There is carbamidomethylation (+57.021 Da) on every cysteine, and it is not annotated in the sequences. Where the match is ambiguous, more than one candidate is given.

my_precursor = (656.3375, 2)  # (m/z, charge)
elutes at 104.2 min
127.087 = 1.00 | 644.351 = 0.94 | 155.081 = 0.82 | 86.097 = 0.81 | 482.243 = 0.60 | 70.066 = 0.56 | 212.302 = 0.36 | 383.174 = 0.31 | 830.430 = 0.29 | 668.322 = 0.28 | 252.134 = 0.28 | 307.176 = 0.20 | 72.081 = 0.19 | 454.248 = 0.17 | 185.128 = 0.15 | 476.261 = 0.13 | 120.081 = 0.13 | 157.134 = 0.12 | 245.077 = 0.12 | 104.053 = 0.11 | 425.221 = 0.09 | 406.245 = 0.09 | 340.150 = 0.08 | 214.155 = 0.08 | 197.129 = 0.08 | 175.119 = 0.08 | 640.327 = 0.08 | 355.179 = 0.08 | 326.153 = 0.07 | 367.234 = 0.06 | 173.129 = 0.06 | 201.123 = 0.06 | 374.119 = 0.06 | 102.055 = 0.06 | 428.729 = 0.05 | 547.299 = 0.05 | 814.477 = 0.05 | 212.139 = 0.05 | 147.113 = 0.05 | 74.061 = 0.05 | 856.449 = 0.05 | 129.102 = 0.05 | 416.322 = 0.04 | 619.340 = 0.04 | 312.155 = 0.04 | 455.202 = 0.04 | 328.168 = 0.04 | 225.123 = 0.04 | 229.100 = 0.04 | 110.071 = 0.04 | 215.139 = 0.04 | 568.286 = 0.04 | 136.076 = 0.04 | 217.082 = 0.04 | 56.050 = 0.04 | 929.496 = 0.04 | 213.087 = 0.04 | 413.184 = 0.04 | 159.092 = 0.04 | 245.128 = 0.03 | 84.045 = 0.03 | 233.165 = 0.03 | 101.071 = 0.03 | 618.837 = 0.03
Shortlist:
1. GPPMVWPAPFGR (98%)
PTMs: none
Formula: C63H90N16O13S
Error: +0.8 ppm
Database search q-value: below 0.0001
Measured neutral mass: 1310.660 Da
Marked peaks:
mz,ion
70.07,imm. P
72.08,imm. V
104.05,imm. M
120.08,imm. F
127.09,a2
155.08,b2
159.09,imm. W
175.12,y1
229.10,int. PM
245.13,int. PF
252.13,b3
326.15,int. PPM
328.17,int. PMV
355.18,a4
383.17,b4
425.22,int. PPMV
454.25,a5
476.26,y4
482.24,b5
547.30,y5
640.33,a6
644.35,y6
668.32,b6
830.43,y7
929.50,y8

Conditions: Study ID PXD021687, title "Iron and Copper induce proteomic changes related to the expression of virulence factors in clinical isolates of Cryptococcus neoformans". Sampled organism(s): Cryptococcus neoformans VNI. Conditions of this sample: strain: clinical isolate 2807 (VNI); material: cytoplasmic protein extract of yeast cells; medium: minimal medium. The proteins were cleaved with trypsin. Measurements were performed with Q Exactive HF as the instrument.